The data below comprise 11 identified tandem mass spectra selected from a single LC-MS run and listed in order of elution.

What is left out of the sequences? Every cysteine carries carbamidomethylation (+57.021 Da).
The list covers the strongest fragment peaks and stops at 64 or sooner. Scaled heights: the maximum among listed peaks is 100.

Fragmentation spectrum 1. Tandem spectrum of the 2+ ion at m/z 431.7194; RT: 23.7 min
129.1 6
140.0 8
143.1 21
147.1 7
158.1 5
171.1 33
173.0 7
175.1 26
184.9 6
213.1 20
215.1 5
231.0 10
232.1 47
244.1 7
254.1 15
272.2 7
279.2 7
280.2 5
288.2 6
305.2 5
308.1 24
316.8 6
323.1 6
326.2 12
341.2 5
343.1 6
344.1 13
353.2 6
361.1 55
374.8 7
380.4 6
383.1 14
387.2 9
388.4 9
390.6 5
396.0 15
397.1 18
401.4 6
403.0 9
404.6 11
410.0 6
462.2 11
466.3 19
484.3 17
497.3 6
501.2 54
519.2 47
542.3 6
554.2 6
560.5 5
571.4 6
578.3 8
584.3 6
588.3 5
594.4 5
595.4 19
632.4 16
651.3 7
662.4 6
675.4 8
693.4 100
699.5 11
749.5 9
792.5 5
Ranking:
1) ETIGTEGR (99%)
Explained intensity: 34%; Backbone bonds with an ion: 6 of 7; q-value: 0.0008
Explained peaks:
129.1 6 ?
140.0 8 ?
143.1 21 ?
147.1 7 ?
158.1 5 y1-NH3
171.1 33 ?
173.0 7 ?
175.1 26 y1
184.9 6 ?
213.1 20 b2-H2O
215.1 5 y2-NH3
231.0 10 b2
232.1 47 y2
244.1 7 ?
254.1 15 ?
272.2 7 ?
279.2 7 ?
280.2 5 ?
288.2 6 ?
305.2 5 ?
308.1 24 ?
316.8 6 ?
323.1 6 ?
326.2 12 b3-H2O
341.2 5 ?
343.1 6 y3-H2O
344.1 13 b3 or y3-NH3
353.2 6 ?
361.1 55 y3
374.8 7 ?
380.4 6 ?
383.1 14 b4-H2O
387.2 9 ?
388.4 9 ?
390.6 5 ?
396.0 15 ?
397.1 18 ?
401.4 6 ?
403.0 9 ?
404.6 11 ?
410.0 6 ?
462.2 11 y4
466.3 19 ?
484.3 17 b5-H2O
497.3 6 ?
501.2 54 ?
519.2 47 y5
542.3 6 ?
554.2 6 ?
560.5 5 ?
571.4 6 ?
578.3 8 ?
584.3 6 ?
588.3 5 ?
594.4 5 ?
595.4 19 ?
632.4 16 y6
651.3 7 ?
662.4 6 ?
675.4 8 ?
693.4 100 ?
699.5 11 ?
749.5 9 ?
792.5 5 ?

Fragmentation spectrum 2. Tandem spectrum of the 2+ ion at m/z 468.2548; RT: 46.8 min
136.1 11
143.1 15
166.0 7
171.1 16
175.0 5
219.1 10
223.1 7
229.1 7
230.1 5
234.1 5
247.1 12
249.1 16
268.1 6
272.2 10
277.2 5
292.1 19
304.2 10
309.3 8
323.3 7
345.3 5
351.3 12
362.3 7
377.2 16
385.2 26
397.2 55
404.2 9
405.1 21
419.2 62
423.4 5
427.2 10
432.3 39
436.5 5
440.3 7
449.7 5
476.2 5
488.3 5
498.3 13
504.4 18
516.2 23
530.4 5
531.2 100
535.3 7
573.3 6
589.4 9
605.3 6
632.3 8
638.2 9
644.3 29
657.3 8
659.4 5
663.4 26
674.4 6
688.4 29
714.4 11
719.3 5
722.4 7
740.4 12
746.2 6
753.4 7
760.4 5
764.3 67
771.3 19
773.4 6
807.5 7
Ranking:
1) GAYIVQER (99%)
Explained intensity: 32%; Backbone bonds with an ion: 6 of 7; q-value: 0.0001
Explained peaks:
136.1 11 imm(Y)
143.1 15 ?
166.0 7 ?
171.1 16 ?
175.0 5 y1
219.1 10 ?
223.1 7 ?
229.1 7 ?
230.1 5 ?
234.1 5 ?
247.1 12 ?
249.1 16 ?
268.1 6 ?
272.2 10 ?
277.2 5 ?
292.1 19 b3
304.2 10 y2
309.3 8 ?
323.3 7 ?
345.3 5 ?
351.3 12 ?
362.3 7 ?
377.2 16 a4
385.2 26 ?
397.2 55 ?
404.2 9 y6^2
405.1 21 b4
419.2 62 ?
423.4 5 ?
427.2 10 ?
432.3 39 y3
436.5 5 ?
440.3 7 ?
449.7 5 ?
476.2 5 ?
488.3 5 ?
498.3 13 ?
504.4 18 b5
516.2 23 ?
530.4 5 ?
531.2 100 y4
535.3 7 ?
573.3 6 ?
589.4 9 ?
605.3 6 ?
632.3 8 b6
638.2 9 ?
644.3 29 y5
657.3 8 ?
659.4 5 ?
663.4 26 ?
674.4 6 ?
688.4 29 ?
714.4 11 ?
719.3 5 ?
722.4 7 ?
740.4 12 ?
746.2 6 ?
753.4 7 ?
760.4 5 ?
764.3 67 ?
771.3 19 ?
773.4 6 ?
807.5 7 y6

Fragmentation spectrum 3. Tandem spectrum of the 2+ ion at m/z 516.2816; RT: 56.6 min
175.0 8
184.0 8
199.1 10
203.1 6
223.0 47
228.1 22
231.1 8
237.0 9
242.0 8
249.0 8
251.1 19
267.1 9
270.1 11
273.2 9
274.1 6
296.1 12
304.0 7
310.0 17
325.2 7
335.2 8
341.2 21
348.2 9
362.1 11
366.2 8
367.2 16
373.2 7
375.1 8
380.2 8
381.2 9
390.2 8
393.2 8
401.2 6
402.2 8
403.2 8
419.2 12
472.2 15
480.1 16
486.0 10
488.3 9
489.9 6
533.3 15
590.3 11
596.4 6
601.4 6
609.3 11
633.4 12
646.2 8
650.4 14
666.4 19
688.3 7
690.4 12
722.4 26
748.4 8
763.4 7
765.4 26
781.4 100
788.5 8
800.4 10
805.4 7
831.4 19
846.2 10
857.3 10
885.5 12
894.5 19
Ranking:
1) HIDTAAIYK (99%)
Explained intensity: 36%; Backbone bonds with an ion: 6 of 8; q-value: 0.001
Explained peaks:
175.0 8 ?
184.0 8 ?
199.1 10 ?
203.1 6 ?
223.0 47 a2
228.1 22 ?
231.1 8 ?
237.0 9 ?
242.0 8 ?
249.0 8 ?
251.1 19 b2
267.1 9 ?
270.1 11 ?
273.2 9 ?
274.1 6 ?
296.1 12 ?
304.0 7 ?
310.0 17 y2
325.2 7 ?
335.2 8 ?
341.2 21 ?
348.2 9 b3-H2O
362.1 11 ?
366.2 8 b3
367.2 16 ?
373.2 7 ?
375.1 8 ?
380.2 8 ?
381.2 9 ?
390.2 8 ?
393.2 8 ?
401.2 6 ?
402.2 8 ?
403.2 8 ?
419.2 12 ?
472.2 15 ?
480.1 16 ?
486.0 10 ?
488.3 9 ?
489.9 6 ?
533.3 15 ?
590.3 11 ?
596.4 6 ?
601.4 6 ?
609.3 11 b6
633.4 12 ?
646.2 8 ?
650.4 14 ?
666.4 19 y6
688.3 7 ?
690.4 12 ?
722.4 26 b7
748.4 8 ?
763.4 7 y7-H2O
765.4 26 ?
781.4 100 y7
788.5 8 ?
800.4 10 ?
805.4 7 ?
831.4 19 ?
846.2 10 ?
857.3 10 ?
885.5 12 b8
894.5 19 y8

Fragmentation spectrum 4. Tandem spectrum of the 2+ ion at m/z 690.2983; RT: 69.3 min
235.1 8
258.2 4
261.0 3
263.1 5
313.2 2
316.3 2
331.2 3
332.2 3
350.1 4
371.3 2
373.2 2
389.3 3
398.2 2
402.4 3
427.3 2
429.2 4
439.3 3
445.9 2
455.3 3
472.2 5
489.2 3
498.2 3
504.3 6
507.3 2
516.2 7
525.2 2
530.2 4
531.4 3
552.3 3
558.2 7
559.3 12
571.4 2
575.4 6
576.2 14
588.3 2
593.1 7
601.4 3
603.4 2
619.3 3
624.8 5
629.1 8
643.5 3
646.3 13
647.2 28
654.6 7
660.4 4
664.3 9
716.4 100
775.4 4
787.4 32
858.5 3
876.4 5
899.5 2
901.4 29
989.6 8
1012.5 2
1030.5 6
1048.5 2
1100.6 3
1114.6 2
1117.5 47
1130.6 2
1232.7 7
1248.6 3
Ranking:
1) MMSENAPDDLEK (99%)
Explained intensity: 71%; Backbone bonds with an ion: 9 of 11; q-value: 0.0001
Explained peaks:
235.1 8 a2
258.2 4 y2-H2O
261.0 3 ?
263.1 5 b2
313.2 2 ?
316.3 2 ?
331.2 3 ?
332.2 3 ?
350.1 4 b3
371.3 2 y3-H2O
373.2 2 ?
389.3 3 y3
398.2 2 ?
402.4 3 ?
427.3 2 ?
429.2 4 ?
439.3 3 ?
445.9 2 ?
455.3 3 ?
472.2 5 ?
489.2 3 ?
498.2 3 ?
504.3 6 y4
507.3 2 ?
516.2 7 ?
525.2 2 ?
530.2 4 ?
531.4 3 ?
552.3 3 ?
558.2 7 ?
559.3 12 y10^2
571.4 2 ?
575.4 6 b5-H2O
576.2 14 b5-NH3
588.3 2 ?
593.1 7 ?
601.4 3 y5-H2O
603.4 2 ?
619.3 3 y5
624.8 5 ?
629.1 8 ?
643.5 3 ?
646.3 13 b6-H2O
647.2 28 b6-NH3
654.6 7 ?
660.4 4 ?
664.3 9 b6
716.4 100 y6
775.4 4 ?
787.4 32 y7
858.5 3 b8-H2O
876.4 5 b8
899.5 2 ?
901.4 29 y8
989.6 8 ?
1012.5 2 y9-H2O
1030.5 6 y9
1048.5 2 ?
1100.6 3 y10-NH3
1114.6 2 ?
1117.5 47 y10
1130.6 2 ?
1232.7 7 ?
1248.6 3 y11

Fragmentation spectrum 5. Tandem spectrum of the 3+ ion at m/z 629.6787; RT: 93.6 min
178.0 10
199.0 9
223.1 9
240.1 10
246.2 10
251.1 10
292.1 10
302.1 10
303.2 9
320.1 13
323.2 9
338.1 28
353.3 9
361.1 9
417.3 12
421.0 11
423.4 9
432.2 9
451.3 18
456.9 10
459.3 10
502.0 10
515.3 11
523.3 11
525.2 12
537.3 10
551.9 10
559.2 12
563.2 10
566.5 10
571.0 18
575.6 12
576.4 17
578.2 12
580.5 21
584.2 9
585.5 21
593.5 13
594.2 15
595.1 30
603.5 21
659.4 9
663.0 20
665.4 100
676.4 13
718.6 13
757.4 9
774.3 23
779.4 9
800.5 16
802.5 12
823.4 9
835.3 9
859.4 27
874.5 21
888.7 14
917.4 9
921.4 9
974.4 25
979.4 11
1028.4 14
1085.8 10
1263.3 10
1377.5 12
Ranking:
1) LSHIIVLHDGHPYMVR (90%)
Explained intensity: 28%; Backbone bonds with an ion: 7 of 15; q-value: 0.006
Explained peaks:
178.0 10 ?
199.0 9 ?
223.1 9 ?
240.1 10 ?
246.2 10 ?
251.1 10 ?
292.1 10 ?
302.1 10 ?
303.2 9 ?
320.1 13 ?
323.2 9 ?
338.1 28 b3
353.3 9 ?
361.1 9 ?
417.3 12 ?
421.0 11 ?
423.4 9 ?
432.2 9 ?
451.3 18 b4
456.9 10 ?
459.3 10 ?
502.0 10 ?
515.3 11 b9^2
523.3 11 ?
525.2 12 ?
537.3 10 ?
551.9 10 ?
559.2 12 ?
563.2 10 y14^3
566.5 10 ?
571.0 18 ?
575.6 12 ?
576.4 17 ?
578.2 12 ?
580.5 21 ?
584.2 9 ?
585.5 21 ?
593.5 13 ?
594.2 15 ?
595.1 30 ?
603.5 21 ?
659.4 9 ?
663.0 20 ?
665.4 100 y5
676.4 13 ?
718.6 13 ?
757.4 9 ?
774.3 23 ?
779.4 9 ?
800.5 16 ?
802.5 12 y6
823.4 9 ?
835.3 9 ?
859.4 27 y7
874.5 21 ?
888.7 14 ?
917.4 9 ?
921.4 9 ?
974.4 25 y8
979.4 11 ?
1028.4 14 b9
1085.8 10 b10
1263.3 10 ?
1377.5 12 ?

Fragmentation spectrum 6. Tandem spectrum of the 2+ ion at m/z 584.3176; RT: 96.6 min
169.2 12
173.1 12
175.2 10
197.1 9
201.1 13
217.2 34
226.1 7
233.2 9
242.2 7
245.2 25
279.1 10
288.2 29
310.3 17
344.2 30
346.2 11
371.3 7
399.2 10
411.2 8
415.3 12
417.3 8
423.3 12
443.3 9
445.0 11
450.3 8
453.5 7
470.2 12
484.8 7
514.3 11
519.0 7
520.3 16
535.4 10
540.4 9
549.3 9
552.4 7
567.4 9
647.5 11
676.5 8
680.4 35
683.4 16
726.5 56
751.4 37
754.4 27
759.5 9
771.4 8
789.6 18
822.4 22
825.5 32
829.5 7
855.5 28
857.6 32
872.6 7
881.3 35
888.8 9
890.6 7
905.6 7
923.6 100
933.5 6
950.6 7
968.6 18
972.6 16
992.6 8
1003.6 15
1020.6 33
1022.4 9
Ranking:
1) IMTAAQEYLK (90%)
Explained intensity: 33%; Backbone bonds with an ion: 6 of 9; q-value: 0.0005
Explained peaks:
169.2 12 ?
173.1 12 ?
175.2 10 ?
197.1 9 ?
201.1 13 ?
217.2 34 a2
226.1 7 ?
233.2 9 ?
242.2 7 y2-H2O
245.2 25 b2
279.1 10 ?
288.2 29 ?
310.3 17 ?
344.2 30 ?
346.2 11 b3
371.3 7 ?
399.2 10 b4-H2O
411.2 8 ?
415.3 12 ?
417.3 8 b4
423.3 12 y3
443.3 9 ?
445.0 11 ?
450.3 8 ?
453.5 7 ?
470.2 12 b5-H2O
484.8 7 ?
514.3 11 ?
519.0 7 ?
520.3 16 ?
535.4 10 ?
540.4 9 ?
549.3 9 ?
552.4 7 y4
567.4 9 ?
647.5 11 ?
676.5 8 ?
680.4 35 y5
683.4 16 ?
726.5 56 ?
751.4 37 y6
754.4 27 ?
759.5 9 ?
771.4 8 ?
789.6 18 ?
822.4 22 y7
825.5 32 ?
829.5 7 ?
855.5 28 ?
857.6 32 ?
872.6 7 ?
881.3 35 ?
888.8 9 ?
890.6 7 ?
905.6 7 y8-H2O
923.6 100 y8
933.5 6 ?
950.6 7 ?
968.6 18 ?
972.6 16 ?
992.6 8 ?
1003.6 15 b9-H2O
1020.6 33 ?
1022.4 9 ?

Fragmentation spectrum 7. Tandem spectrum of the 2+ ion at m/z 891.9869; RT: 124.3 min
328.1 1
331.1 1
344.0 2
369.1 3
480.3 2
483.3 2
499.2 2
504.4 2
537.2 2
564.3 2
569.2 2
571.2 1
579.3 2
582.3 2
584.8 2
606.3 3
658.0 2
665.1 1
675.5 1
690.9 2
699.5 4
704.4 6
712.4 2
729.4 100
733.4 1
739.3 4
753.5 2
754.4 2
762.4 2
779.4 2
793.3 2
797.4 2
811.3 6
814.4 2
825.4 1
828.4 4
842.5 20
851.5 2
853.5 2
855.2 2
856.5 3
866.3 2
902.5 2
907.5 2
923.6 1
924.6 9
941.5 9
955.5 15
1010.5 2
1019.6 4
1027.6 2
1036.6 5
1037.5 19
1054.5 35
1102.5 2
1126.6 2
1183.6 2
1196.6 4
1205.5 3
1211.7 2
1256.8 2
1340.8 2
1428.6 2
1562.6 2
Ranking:
1) VAANACQIIIPQSELR (90%)
Explained intensity: 69%; Backbone bonds with an ion: 5 of 15; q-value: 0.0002
Explained peaks:
328.1 1 ?
331.1 1 ?
344.0 2 ?
369.1 3 ?
480.3 2 ?
483.3 2 ?
499.2 2 ?
504.4 2 y4
537.2 2 ?
564.3 2 ?
569.2 2 ?
571.2 1 ?
579.3 2 ?
582.3 2 ?
584.8 2 ?
606.3 3 ?
658.0 2 ?
665.1 1 ?
675.5 1 ?
690.9 2 ?
699.5 4 ?
704.4 6 ?
712.4 2 ?
729.4 100 y6
733.4 1 ?
739.3 4 ?
753.5 2 ?
754.4 2 ?
762.4 2 y13-H2O^2
779.4 2 ?
793.3 2 ?
797.4 2 ?
811.3 6 b8-NH3
814.4 2 ?
825.4 1 ?
828.4 4 b8
842.5 20 y7
851.5 2 ?
853.5 2 ?
855.2 2 ?
856.5 3 ?
866.3 2 ?
902.5 2 ?
907.5 2 ?
923.6 1 ?
924.6 9 b9-NH3
941.5 9 b9
955.5 15 y8
1010.5 2 ?
1019.6 4 ?
1027.6 2 ?
1036.6 5 b10-H2O
1037.5 19 b10-NH3
1054.5 35 b10
1102.5 2 ?
1126.6 2 ?
1183.6 2 ?
1196.6 4 y10
1205.5 3 ?
1211.7 2 ?
1256.8 2 ?
1340.8 2 ?
1428.6 2 ?
1562.6 2 ?

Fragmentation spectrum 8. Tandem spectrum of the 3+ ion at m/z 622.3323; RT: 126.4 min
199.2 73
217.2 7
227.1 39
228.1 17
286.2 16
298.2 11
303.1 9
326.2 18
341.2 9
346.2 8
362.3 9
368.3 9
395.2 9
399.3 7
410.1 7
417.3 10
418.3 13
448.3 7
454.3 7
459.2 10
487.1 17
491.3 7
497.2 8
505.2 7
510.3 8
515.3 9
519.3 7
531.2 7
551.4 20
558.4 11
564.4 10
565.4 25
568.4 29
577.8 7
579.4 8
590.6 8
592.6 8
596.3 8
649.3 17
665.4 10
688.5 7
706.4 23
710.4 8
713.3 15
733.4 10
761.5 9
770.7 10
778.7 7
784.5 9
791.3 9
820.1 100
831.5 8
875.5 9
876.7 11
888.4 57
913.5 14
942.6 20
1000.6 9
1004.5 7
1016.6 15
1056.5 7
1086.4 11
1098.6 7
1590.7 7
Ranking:
1) LIVQNPLAQPCFAEHK (99%)
Explained intensity: 54%; Backbone bonds with an ion: 10 of 15; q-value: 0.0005
Explained peaks:
199.2 73 a2
217.2 7 ?
227.1 39 b2
228.1 17 ?
286.2 16 ?
298.2 11 a3
303.1 9 ?
326.2 18 b3
341.2 9 ?
346.2 8 ?
362.3 9 ?
368.3 9 ?
395.2 9 y3-H2O or y10-H2O^3
399.3 7 ?
410.1 7 ?
417.3 10 ?
418.3 13 ?
448.3 7 ?
454.3 7 b4
459.2 10 ?
487.1 17 ?
491.3 7 ?
497.2 8 ?
505.2 7 ?
510.3 8 ?
515.3 9 ?
519.3 7 ?
531.2 7 ?
551.4 20 b5-NH3
558.4 11 ?
564.4 10 ?
565.4 25 ?
568.4 29 b5
577.8 7 ?
579.4 8 ?
590.6 8 ?
592.6 8 ?
596.3 8 ?
649.3 17 y11^2
665.4 10 b6
688.5 7 ?
706.4 23 y12^2
710.4 8 ?
713.3 15 ?
733.4 10 ?
761.5 9 b7-NH3 or y13-H2O^2
770.7 10 y13^2
778.7 7 b7
784.5 9 ?
791.3 9 y6
820.1 100 y14^2
831.5 8 b8-H2O
875.5 9 ?
876.7 11 y15^2
888.4 57 y7
913.5 14 ?
942.6 20 ?
1000.6 9 ?
1004.5 7 ?
1016.6 15 y8
1056.5 7 b10-H2O
1086.4 11 ?
1098.6 7 ?
1590.7 7 ?

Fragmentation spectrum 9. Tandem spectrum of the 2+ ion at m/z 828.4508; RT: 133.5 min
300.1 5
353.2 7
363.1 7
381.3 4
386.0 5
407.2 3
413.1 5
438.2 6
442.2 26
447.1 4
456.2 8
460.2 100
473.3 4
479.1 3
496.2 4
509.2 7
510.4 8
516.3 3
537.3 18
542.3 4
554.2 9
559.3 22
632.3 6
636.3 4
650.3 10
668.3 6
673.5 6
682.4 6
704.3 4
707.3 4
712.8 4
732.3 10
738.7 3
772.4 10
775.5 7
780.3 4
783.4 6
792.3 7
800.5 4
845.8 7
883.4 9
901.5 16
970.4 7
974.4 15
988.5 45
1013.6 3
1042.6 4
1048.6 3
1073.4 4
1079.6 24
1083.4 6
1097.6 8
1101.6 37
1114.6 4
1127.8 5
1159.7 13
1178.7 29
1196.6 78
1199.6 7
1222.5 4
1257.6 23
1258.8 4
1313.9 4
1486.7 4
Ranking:
1) ELGVGVISENVVPTDK (99%)
Explained intensity: 68%; Backbone bonds with an ion: 10 of 15; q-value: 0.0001
Explained peaks:
300.1 5 b3
353.2 7 ?
363.1 7 y3
381.3 4 b4-H2O
386.0 5 ?
407.2 3 ?
413.1 5 ?
438.2 6 b5-H2O
442.2 26 y4-H2O or y8-H2O^2
447.1 4 ?
456.2 8 b5
460.2 100 y4
473.3 4 ?
479.1 3 ?
496.2 4 ?
509.2 7 ?
510.4 8 ?
516.3 3 ?
537.3 18 b6-H2O
542.3 4 ?
554.2 9 ?
559.3 22 y5
632.3 6 ?
636.3 4 ?
650.3 10 b7-H2O
668.3 6 b7
673.5 6 ?
682.4 6 ?
704.3 4 ?
707.3 4 ?
712.8 4 ?
732.3 10 ?
738.7 3 ?
772.4 10 y7
775.5 7 ?
780.3 4 ?
783.4 6 ?
792.3 7 ?
800.5 4 ?
845.8 7 ?
883.4 9 y8-H2O
901.5 16 y8
970.4 7 ?
974.4 15 ?
988.5 45 y9
1013.6 3 ?
1042.6 4 ?
1048.6 3 ?
1073.4 4 ?
1079.6 24 b11-H2O
1083.4 6 ?
1097.6 8 b11
1101.6 37 y10
1114.6 4 ?
1127.8 5 ?
1159.7 13 ?
1178.7 29 b12-H2O
1196.6 78 b12
1199.6 7 ?
1222.5 4 ?
1257.6 23 y12
1258.8 4 y12 M+1
1313.9 4 ?
1486.7 4 ?

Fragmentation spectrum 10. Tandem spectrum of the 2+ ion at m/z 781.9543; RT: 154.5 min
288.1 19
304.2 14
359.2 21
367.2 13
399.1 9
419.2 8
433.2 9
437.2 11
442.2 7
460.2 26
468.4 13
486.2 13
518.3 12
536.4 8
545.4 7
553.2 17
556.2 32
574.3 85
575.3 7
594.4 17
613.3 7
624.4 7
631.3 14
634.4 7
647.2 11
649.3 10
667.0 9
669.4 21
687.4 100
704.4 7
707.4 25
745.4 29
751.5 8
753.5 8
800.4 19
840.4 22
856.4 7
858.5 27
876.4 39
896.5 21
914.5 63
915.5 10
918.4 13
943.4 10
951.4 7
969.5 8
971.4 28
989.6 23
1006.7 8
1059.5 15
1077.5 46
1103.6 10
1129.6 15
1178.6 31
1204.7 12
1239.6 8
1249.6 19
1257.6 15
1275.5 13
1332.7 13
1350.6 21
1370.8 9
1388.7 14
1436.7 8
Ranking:
1) VITATYNILNTALR (99%)
Explained intensity: 69%; Backbone bonds with an ion: 12 of 13; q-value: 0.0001
Explained peaks:
288.1 19 y2
304.2 14 ?
359.2 21 y3
367.2 13 b4-H2O
399.1 9 ?
419.2 8 ?
433.2 9 ?
437.2 11 ?
442.2 7 y4-H2O
460.2 26 y4
468.4 13 ?
486.2 13 b5
518.3 12 ?
536.4 8 ?
545.4 7 ?
553.2 17 ?
556.2 32 y5-H2O
574.3 85 y5
575.3 7 y5 M+1
594.4 17 ?
613.3 7 ?
624.4 7 ?
631.3 14 b6-H2O
634.4 7 ?
647.2 11 ?
649.3 10 b6
667.0 9 ?
669.4 21 y6-H2O
687.4 100 y6
704.4 7 ?
707.4 25 ?
745.4 29 b7-H2O
751.5 8 ?
753.5 8 ?
800.4 19 y7
840.4 22 ?
856.4 7 ?
858.5 27 ?
876.4 39 b8
896.5 21 y8-H2O
914.5 63 y8
915.5 10 y8 M+1
918.4 13 ?
943.4 10 ?
951.4 7 ?
969.5 8 ?
971.4 28 b9-H2O
989.6 23 b9
1006.7 8 ?
1059.5 15 y9-H2O
1077.5 46 y9
1103.6 10 b10
1129.6 15 ?
1178.6 31 y10
1204.7 12 b11
1239.6 8 ?
1249.6 19 y11
1257.6 15 b12-H2O
1275.5 13 ?
1332.7 13 y12-H2O
1350.6 21 y12
1370.8 9 b13-H2O
1388.7 14 b13
1436.7 8 ?

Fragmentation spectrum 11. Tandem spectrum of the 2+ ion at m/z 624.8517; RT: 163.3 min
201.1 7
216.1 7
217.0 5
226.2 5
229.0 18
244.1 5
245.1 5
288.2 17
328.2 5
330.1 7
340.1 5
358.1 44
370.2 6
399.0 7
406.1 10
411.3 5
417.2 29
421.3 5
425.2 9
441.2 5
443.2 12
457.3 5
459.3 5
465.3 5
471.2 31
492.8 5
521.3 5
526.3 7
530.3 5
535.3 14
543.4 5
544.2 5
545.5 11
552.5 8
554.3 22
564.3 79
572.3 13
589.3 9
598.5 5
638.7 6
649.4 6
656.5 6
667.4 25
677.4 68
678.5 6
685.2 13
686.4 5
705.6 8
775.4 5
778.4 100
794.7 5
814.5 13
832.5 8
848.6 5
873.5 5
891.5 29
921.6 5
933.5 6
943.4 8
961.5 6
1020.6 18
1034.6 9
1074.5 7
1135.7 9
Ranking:
1) IDELTLFELR (99%)
Explained intensity: 73%; Backbone bonds with an ion: 9 of 9; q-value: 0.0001
Explained peaks:
201.1 7 a2
216.1 7 ?
217.0 5 ?
226.2 5 ?
229.0 18 b2
244.1 5 ?
245.1 5 ?
288.2 17 y2
328.2 5 ?
330.1 7 a3
340.1 5 b3-H2O
358.1 44 b3
370.2 6 ?
399.0 7 ?
406.1 10 ?
411.3 5 ?
417.2 29 y3
421.3 5 ?
425.2 9 ?
441.2 5 ?
443.2 12 a4
457.3 5 ?
459.3 5 ?
465.3 5 ?
471.2 31 b4
492.8 5 ?
521.3 5 ?
526.3 7 ?
530.3 5 ?
535.3 14 ?
543.4 5 ?
544.2 5 a5
545.5 11 ?
552.5 8 ?
554.3 22 b5-H2O
564.3 79 y4
572.3 13 b5
589.3 9 ?
598.5 5 ?
638.7 6 ?
649.4 6 ?
656.5 6 ?
667.4 25 b6-H2O
677.4 68 y5
678.5 6 y5 M+1
685.2 13 b6
686.4 5 b6 M+1
705.6 8 ?
775.4 5 ?
778.4 100 y6
794.7 5 ?
814.5 13 b7-H2O
832.5 8 b7
848.6 5 ?
873.5 5 y7-H2O
891.5 29 y7
921.6 5 ?
933.5 6 ?
943.4 8 b8-H2O
961.5 6 b8
1020.6 18 y8
1034.6 9 ?
1074.5 7 b9
1135.7 9 y9

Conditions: The sample derives from Leishmania donovani. Conditions of this sample: strain: HU3; material: promastigote cells; time: mid-logarithmic growth phase; medium: RPMI with 10% fetal bovine serum and hemin. Proteolysis was carried out with trypsin. Which instrument? LTQ Orbitrap Velos. Expect fragment mass errors of up to 0.5 m/z.